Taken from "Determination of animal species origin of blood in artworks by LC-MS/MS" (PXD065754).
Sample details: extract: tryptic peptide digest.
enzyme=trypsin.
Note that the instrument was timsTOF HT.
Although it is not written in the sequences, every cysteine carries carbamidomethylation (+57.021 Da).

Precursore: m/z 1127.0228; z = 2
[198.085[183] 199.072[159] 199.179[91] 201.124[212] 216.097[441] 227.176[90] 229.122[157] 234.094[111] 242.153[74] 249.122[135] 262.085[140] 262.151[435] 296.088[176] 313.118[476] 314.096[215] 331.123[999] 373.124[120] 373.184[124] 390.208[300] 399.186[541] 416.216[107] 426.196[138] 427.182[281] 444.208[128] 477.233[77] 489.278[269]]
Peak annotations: b2-H2O at 198.085, b2-NH3 at 199.072, int(LI-CO) at 199.179, b2 at 216.097, int(LI) at 227.176, int(TC) at 262.085, y2 at 262.151, b3-H2O at 313.118, b3-NH3 at 314.096, b3 at 331.123, y3-NH3 at 373.184, y3 at 390.208, a4 at 416.216, b4-H2O at 426.196, b4-NH3 at 427.182, b4 at 444.208, y4 at 489.278
Best candidate: QSDIETCFGEEGANLIVQSR
ID confidence: probable
Elemental formula: C93H149N27O36S
Precursor mass error: -3.1 ppm
Share of listed intensity explained: 74%
Bonds covered: 6 of 19
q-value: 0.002
Protein match: Albumin (LOC106041911, A0A8B9E9I6)
Protein positions: 589-608
Observed mass: 2252.031 Da
Order not fixed by the main ion series: Q1-S2, E5-I16, S19-R20